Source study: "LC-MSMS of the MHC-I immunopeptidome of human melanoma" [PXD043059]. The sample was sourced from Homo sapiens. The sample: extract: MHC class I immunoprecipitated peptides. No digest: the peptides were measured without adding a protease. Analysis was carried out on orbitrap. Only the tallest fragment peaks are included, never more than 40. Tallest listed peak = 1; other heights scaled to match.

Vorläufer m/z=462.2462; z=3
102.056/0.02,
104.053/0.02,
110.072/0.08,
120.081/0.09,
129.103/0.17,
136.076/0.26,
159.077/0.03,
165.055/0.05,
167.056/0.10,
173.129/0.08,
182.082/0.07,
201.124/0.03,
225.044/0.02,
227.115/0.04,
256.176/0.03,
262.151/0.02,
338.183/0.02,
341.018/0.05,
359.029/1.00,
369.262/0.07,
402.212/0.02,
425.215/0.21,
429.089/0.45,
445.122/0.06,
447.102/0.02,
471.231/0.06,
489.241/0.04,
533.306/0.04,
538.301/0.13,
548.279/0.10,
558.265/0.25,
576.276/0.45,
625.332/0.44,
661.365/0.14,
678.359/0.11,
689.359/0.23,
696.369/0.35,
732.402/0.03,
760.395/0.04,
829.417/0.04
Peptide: RSASSSLASLSRY (confidence 99%)
Formula: C57H97N19O21
Monoisotopic mass: 1383.7106 Da
Matched intensity: 58%
Bond coverage: 9 of 12
Protein: KICSTOR complex protein SZT2 (SZT2, Q5T011)
Residues: 780-792
Residues the ladder does not order: R1-S4
Ions assigned: 576.28 is b6, 625.33 is y5, 696.37 is y6, 136.08 is Imm-Y, 558.27 is b6-18, 689.36 is b7, 425.22 is y3, 661.37 is a7, 538.30 is y4, 678.36 is y6-18, 548.28 is a6, 173.13 is internal SL-28, 182.08 is y1, 471.23 is b5-18, 760.40 is b8, 489.24 is b5, 227.12 is b2-17, 829.42 is b9-18, 159.08 is internal SA, 732.40 is a8, 201.12 is internal SL, 338.18 is y2, 402.21 is b4